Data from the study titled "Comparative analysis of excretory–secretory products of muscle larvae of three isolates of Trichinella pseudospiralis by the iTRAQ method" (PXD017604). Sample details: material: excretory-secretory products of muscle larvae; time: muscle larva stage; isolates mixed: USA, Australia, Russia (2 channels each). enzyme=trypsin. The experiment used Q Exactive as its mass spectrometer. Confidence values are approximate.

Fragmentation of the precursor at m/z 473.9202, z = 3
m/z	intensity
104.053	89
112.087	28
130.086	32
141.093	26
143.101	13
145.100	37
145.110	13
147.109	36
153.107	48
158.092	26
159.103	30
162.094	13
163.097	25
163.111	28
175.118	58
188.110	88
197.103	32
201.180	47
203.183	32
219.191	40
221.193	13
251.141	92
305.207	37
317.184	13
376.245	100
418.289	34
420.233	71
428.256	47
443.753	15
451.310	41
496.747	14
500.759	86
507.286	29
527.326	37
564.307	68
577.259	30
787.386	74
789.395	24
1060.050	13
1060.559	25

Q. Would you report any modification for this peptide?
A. Reportable modification: yes; an iTRAQ 8-plex tag on the N-terminus, deamidation on N1 and methylthio (MMTS) blocking on C6.

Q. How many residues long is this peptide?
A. Residues: 10.

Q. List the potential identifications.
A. (itraq8)-N(deam)GRPLC(mmts)PVGR
Reliability: 0.99

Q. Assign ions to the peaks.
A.
y1: 175.12
y4: 428.26
y5: 577.26
y7: 787.39
y9++: 500.76
b1: 420.23
b3++: 317.18
b6++: 496.75
y1-NH3: 158.09
immonium R-NH3: 112.09
intact tag: 305.21

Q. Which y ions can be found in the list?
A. y1, y4, y5, y7 and y9.

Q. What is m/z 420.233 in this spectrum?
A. m/z 420.233 is b1: the first residue (N), charge 1+.

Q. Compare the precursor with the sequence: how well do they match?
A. From the calculated m/z, 473.9216, an error of -2.9 ppm follows.